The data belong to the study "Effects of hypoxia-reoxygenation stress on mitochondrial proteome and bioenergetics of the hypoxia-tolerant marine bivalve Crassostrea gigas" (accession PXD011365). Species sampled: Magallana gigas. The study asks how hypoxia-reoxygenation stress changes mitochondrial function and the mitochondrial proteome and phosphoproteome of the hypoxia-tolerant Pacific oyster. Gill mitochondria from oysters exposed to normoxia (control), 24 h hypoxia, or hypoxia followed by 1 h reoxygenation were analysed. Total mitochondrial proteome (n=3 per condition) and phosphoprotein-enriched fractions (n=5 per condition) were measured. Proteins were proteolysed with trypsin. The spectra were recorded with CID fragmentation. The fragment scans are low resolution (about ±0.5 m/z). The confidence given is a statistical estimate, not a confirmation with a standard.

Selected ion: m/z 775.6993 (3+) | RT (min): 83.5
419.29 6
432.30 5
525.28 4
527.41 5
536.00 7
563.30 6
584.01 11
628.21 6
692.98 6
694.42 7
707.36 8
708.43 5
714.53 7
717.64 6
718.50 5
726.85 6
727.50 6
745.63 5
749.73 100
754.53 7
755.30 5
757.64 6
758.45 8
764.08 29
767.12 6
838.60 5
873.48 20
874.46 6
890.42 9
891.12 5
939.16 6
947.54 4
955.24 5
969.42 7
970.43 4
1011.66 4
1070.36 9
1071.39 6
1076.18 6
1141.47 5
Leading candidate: [Carbamidomethyl]-IPSAVGYQPTLATDM[Oxidation]GSMQER (prob. 70%) or none of these (prob. 30%)
Observed mass: 2324.076 Da
Annotated peaks:
mz,ion
873.48,b8
584.01,b11-H2O²⁺
1070.36,y9
707.36,y6
969.42,y8
563.30,y4
1071.39,y9 isotope
874.46,b8 isotope
1076.18,b20²⁺
726.85,y13²⁺
432.30,y3
1141.47,y10
838.60,b16²⁺
947.54,b18²⁺
1011.66,b19²⁺
525.28,b5